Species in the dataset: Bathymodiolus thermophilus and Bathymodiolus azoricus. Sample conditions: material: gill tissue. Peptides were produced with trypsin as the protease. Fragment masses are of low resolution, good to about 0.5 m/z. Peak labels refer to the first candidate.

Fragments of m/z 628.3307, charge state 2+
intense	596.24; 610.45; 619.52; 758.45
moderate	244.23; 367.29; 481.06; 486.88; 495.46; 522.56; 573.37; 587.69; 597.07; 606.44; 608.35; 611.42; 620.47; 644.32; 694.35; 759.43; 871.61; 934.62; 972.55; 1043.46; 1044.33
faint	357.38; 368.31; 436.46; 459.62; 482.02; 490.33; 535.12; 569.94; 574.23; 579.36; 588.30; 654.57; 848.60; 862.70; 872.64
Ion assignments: y5 = 573.37, y6 = 644.32, y7 = 758.45, y8 = 871.61, y8^2 = 436.46, y9 = 972.55, y9^2 = 486.88, y10 = 1043.46, y10^2 = 522.56, b10 = 934.62, y11-H2O^2 = 569.94, b4-H2O = 367.29, a4 = 357.38, parent-H2O^2 = 619.52, y5 iso1 = 574.23, y7 iso1 = 759.43, y10 iso1 = 1044.33
First choice: VIATINAGGHM(ox)R
Posterior probability: 99%
Modified residues: oxidation on M11; Chemical formula: C52H90N18O16S; Intensity explained: 46%; Precursor neutral mass: 1254.647 Da